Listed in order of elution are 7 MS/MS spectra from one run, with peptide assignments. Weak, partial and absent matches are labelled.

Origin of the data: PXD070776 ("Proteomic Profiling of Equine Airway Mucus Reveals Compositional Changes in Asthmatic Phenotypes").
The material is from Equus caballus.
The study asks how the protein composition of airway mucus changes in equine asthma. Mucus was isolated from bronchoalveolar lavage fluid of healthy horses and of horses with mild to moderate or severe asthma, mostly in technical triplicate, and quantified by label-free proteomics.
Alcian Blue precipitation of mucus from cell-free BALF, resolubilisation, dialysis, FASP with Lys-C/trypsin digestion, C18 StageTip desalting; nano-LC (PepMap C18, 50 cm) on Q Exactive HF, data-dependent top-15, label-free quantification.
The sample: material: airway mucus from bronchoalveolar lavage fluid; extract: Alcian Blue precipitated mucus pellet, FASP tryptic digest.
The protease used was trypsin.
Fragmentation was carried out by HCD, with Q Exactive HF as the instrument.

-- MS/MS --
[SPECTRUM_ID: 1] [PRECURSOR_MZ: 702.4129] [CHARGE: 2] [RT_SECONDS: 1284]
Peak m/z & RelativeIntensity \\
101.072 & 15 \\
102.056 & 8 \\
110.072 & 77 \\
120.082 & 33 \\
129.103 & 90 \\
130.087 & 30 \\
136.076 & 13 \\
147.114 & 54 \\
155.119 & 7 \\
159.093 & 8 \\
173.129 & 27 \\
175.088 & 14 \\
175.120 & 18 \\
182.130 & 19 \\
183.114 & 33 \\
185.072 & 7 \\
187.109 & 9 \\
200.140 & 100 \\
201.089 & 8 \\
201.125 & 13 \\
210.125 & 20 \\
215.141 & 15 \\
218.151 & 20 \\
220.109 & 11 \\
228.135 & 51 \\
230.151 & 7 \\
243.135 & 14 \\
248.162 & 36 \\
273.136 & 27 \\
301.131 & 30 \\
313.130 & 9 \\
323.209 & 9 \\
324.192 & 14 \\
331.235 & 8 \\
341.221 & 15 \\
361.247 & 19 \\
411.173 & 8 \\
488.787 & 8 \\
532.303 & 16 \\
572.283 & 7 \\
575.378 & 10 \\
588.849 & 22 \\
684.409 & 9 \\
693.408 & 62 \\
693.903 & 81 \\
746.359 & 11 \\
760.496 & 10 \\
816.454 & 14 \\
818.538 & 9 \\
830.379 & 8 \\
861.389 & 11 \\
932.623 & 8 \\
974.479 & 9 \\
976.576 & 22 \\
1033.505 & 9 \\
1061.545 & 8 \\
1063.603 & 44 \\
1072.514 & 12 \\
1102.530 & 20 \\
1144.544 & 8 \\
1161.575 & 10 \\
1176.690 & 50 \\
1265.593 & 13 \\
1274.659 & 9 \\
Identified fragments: y1 +K = 147.114, y2 +T = 248.162, y3 +L = 361.247, y5 +TI = 575.378, y6 +K(+57.02) = 760.496, y8 +SE = 976.576, y8++ = 488.787, y9 +S = 1063.603, y9++ = 532.303, y10 +L = 1176.690, y10++ = 588.849, b2 +QV = 228.135, b3 +L = 341.221, y1-H2O = 129.103, y1-NH3 = 130.087, y2-H2O = 230.151, b2-H2O = 210.125, b3-H2O = 323.209, b3-NH3 = 324.192, a1 = 101.072, a2 = 200.140, p-H2O++ = 693.408, p-NH3++ = 693.903, internal LS-CO = 173.129, internal LS-H2O = 183.114, internal LS = 201.125, internal TI = 215.141, Imm-E = 102.056
Match: QVLSSEK(+57.02)TILTK (prob. 0.75); alternatively something else (prob. 0.25)

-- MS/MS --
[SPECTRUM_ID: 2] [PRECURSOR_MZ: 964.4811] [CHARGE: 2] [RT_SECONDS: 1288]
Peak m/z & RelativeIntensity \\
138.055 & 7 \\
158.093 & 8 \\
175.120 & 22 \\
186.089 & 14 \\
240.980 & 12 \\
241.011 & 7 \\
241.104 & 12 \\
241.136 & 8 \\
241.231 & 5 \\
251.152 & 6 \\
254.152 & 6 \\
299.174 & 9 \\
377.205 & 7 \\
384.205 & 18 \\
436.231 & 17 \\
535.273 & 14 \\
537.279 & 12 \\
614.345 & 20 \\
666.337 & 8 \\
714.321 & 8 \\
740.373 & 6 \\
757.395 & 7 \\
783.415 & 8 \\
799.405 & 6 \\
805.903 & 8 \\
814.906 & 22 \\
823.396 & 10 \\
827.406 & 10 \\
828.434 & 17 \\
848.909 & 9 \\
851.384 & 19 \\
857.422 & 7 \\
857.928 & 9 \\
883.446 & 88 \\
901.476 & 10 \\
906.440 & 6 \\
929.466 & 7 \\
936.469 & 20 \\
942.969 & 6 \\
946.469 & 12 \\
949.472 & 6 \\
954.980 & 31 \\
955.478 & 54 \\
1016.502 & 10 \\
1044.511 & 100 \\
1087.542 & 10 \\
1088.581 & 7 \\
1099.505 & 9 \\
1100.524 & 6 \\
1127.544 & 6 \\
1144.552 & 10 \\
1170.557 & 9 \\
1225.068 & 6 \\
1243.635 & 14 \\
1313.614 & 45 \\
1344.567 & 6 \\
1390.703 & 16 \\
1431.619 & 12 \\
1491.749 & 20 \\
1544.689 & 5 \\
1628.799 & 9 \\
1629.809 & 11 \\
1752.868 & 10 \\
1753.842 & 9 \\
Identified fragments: y3 +TEK = 377.205, y5 +SA = 535.273, y9 = 929.466, y10 +S = 1016.502, y11 +Q = 1144.552, y12 +V = 1243.635, y13 +F = 1390.703, y14 +T = 1491.749, y15 +H = 1628.799, y15++ = 814.906, b2 +NA = 186.089, b3 +I = 299.174, b4 +H = 436.231, b5 +T = 537.279, b7 +FV = 783.415, b14++ = 740.373, y11-NH3 = 1127.544, y15-H2O++ = 805.903, b6-H2O = 666.337, a2 = 158.093, p-H2O++ = 954.980, p-NH3++ = 955.478, y15 M+1 = 1629.809
Match: NAIHTFVQSGSHLSATEK with an M+1 precursor (prob. 0.90)
Theoretical neutral mass: 1925.9595 Da
Taxon: Equus caballus

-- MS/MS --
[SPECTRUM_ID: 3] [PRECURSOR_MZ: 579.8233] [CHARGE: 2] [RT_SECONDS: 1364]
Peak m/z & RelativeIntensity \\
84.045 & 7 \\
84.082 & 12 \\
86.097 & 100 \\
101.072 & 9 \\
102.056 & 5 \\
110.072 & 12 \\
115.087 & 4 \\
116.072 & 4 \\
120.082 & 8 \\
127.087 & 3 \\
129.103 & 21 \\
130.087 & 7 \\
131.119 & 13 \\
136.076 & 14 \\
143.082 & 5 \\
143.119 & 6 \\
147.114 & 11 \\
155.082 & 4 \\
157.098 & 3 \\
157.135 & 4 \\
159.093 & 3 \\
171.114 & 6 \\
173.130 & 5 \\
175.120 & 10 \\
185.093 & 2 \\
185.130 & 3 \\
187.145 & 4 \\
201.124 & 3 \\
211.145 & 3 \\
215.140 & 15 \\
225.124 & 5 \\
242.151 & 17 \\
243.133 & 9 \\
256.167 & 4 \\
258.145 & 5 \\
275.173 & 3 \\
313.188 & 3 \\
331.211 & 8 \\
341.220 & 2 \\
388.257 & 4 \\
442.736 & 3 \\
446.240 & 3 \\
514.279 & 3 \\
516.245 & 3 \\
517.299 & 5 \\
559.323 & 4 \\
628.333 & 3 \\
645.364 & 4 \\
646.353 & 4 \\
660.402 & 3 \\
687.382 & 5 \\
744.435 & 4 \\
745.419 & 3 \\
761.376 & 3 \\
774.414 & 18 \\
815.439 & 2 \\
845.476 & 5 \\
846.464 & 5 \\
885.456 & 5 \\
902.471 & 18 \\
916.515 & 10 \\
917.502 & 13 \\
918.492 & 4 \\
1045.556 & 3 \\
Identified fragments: y1 +K = 147.114, y2 +Q = 275.173, y3 +L = 388.257, y4 +E = 517.299, y5 +Q(+0.98) = 646.353, y6 +V = 745.419, y7 +T = 846.464, y8 +A = 917.502, y9 +Q = 1045.556, b2 +LQ = 242.151, b3 +A = 313.188, y1-H2O = 129.103, y1-NH3 = 130.087, y2-NH3 = 258.145, y5-H2O = 628.333, y9-H2O++ = 514.279, b2-NH3 = 225.124, Imm-E-H2O = 84.045, Imm-K-NH3 = 84.082, Imm-L/I = 86.097, Imm-Q = 101.072, Imm-E = 102.056
Match: LQATVQ(+0.98)ELQK (prob. 0.95)
Theoretical neutral mass: 1157.6292 Da
Taxon: Equus caballus

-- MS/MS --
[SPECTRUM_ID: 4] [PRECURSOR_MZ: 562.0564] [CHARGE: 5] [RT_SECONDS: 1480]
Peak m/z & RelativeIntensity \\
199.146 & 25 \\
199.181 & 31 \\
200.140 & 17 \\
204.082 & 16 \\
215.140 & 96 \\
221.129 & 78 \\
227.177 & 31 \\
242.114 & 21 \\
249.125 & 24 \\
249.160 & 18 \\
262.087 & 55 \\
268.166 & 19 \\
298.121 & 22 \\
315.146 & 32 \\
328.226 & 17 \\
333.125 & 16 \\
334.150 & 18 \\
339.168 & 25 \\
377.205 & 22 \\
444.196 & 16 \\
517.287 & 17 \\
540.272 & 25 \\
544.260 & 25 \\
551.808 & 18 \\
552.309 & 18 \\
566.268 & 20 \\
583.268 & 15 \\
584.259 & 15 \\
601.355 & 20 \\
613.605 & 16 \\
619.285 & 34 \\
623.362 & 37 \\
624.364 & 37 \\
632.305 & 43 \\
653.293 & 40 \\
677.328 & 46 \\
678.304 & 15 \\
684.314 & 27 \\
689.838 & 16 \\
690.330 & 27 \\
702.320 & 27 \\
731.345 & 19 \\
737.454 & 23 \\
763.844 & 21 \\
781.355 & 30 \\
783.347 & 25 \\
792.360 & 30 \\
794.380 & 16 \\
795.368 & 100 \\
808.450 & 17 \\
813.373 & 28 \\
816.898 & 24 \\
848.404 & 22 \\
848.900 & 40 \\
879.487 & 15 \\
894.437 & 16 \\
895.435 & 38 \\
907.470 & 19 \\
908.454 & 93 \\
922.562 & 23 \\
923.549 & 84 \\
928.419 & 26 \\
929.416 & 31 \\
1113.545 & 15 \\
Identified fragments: y3 +TEK = 377.205, y4 +Y = 540.272, y5 +H = 677.328, y5++ = 339.168, y6 +N(+0.98) = 792.360, y7 +H = 929.416, y9 +AL = 1113.545, y11++ +HE = 690.330, y12++ +M(+15.99) = 763.844, y13++ +V = 813.373, y14++ +A = 848.900, y14+++ = 566.268, y16+++ +TC(+57.02) = 653.293, b2 +WQ = 315.146, b6 = 702.320, y14-CH4SO++ = 816.898, b2-NH3 = 298.121, b5-H2O = 583.268, b5-NH3 = 584.259, b6-H2O = 684.314, internal TC(+57.02)A = 333.125
Match: WQQGTTFTC(+57.02)AVM(+15.99)HEALHN(+0.98)HYTEK (prob. 0.99)
Theoretical neutral mass: 2805.2275 Da
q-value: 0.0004

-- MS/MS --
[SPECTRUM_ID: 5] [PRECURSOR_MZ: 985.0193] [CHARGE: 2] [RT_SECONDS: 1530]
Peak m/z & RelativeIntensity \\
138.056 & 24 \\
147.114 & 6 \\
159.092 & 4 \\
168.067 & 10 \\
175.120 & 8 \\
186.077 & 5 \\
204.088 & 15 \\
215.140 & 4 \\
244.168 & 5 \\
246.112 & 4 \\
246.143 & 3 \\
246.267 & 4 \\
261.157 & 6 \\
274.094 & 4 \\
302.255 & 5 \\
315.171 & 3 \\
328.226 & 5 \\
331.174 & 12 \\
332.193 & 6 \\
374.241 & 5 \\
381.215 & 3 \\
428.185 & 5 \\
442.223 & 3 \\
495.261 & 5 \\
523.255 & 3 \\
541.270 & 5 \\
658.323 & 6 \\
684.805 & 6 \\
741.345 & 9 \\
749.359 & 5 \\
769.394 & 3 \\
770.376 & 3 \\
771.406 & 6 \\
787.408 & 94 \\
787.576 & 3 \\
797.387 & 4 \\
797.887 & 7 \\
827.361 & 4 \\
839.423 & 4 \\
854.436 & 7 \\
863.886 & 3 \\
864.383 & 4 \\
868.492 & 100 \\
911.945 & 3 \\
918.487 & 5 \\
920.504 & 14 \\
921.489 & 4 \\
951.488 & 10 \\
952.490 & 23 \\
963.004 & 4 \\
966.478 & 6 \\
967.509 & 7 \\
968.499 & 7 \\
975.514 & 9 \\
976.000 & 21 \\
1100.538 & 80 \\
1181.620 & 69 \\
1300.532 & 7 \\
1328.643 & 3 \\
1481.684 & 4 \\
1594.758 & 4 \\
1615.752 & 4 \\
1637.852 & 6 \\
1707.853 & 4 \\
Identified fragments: y1 +R = 175.120, y7 = 787.408, y10 +PTD = 1100.538, y12 +LD = 1328.643, y15 +PVI = 1637.852, b3 +SSR = 331.174, b8 = 868.492, b11 +PTD = 1181.620, y7-H2O = 769.394, y7-NH3 = 770.376, p-H2O++ = 975.514, p-NH3++ = 976.000
Match: SSRPVILDPTDPTNNVSR with an M+1 precursor (prob. 0.85); alternatively something else (prob. 0.15)
Theoretical neutral mass: 1967.0072 Da
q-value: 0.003

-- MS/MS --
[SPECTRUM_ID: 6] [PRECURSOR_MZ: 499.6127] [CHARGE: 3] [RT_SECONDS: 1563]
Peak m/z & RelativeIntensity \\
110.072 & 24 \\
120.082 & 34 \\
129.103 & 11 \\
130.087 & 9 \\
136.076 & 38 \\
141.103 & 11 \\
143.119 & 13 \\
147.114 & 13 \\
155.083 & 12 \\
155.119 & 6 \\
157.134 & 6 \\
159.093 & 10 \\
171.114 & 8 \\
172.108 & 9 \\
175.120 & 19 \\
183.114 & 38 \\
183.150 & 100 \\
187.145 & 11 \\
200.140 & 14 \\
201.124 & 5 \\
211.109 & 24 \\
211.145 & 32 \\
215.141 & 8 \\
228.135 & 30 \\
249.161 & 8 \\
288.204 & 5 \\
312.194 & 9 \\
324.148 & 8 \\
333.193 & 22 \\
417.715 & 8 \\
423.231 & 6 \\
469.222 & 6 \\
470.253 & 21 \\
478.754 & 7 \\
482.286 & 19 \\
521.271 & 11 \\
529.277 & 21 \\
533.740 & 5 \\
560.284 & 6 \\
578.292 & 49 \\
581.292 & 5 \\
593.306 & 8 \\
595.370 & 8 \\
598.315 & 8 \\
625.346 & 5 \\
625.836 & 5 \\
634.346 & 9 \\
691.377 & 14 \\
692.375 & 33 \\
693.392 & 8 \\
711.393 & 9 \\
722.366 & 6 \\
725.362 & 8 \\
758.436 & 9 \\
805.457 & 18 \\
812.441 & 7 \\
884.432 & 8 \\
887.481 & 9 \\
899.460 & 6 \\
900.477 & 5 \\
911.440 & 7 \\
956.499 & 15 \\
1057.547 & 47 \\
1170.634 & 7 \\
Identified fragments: y1 +K = 147.114, y2 +W = 333.193, y3 +H = 470.253, y4 +Q = 598.315, y5 +L = 711.393, y6 +T = 812.441, y8 +GS = 956.499, y8++ = 478.754, y9 +T = 1057.547, y9++ = 529.277, y10 +I = 1170.634, y11++ +P = 634.346, y11+++ = 423.231, b2 +IN = 228.135, y1-H2O = 129.103, y1-NH3 = 130.087, y4-NH3 = 581.292, y11-H2O++ = 625.346, y11-NH3++ = 625.836, b2-NH3 = 211.109, a2 = 200.140, internal PIT = 312.194, Imm-H = 110.072, Imm-W = 159.093
Match: INPITGSTLQHWK with an M+2 precursor (prob. 0.99)
Theoretical neutral mass: 1493.7991 Da
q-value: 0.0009

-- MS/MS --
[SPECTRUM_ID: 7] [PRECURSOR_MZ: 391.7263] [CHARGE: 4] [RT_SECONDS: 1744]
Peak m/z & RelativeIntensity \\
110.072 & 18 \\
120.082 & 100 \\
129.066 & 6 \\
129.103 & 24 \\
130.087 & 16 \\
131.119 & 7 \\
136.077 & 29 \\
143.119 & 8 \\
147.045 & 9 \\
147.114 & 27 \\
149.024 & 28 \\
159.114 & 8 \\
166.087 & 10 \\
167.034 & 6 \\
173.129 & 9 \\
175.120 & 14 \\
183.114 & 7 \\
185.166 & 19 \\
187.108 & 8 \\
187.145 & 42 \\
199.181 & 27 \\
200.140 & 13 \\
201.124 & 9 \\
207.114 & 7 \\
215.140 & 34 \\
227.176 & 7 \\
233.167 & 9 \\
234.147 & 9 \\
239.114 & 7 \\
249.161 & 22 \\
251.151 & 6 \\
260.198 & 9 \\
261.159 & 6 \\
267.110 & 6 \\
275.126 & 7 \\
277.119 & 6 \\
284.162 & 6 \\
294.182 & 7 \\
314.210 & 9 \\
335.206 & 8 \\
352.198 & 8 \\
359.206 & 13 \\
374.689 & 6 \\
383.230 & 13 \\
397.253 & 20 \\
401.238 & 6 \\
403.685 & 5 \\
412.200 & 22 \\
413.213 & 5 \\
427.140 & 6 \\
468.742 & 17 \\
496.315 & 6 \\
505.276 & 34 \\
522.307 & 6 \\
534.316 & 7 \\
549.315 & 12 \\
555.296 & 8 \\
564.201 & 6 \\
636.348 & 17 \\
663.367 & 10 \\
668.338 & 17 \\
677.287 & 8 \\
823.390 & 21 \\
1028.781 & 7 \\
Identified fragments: y1 +K = 147.114, y2 +L = 260.198, y3 +H = 397.253, y4 +H = 534.316, y5 +E = 663.367, y6 +C(+57.02) = 823.390, y6++ = 412.200, y7++ +I = 468.742, b2 +TL = 215.140, b3 +V = 314.210, b4 +S = 401.238, y1-H2O = 129.103, y1-NH3 = 130.087, y6-NH3++ = 403.685, b4-H2O = 383.230, b5-H2O = 496.315, a2 = 187.145, internal C(+57.02)EH = 427.140, internal C(+57.02)EHH = 564.201, Imm-H = 110.072
Match: TLVSLLIC(+57.02)EHHLK with an M+1 precursor (prob. 0.99)
Theoretical neutral mass: 1561.8650 Da
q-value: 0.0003
Taxon: Equus caballus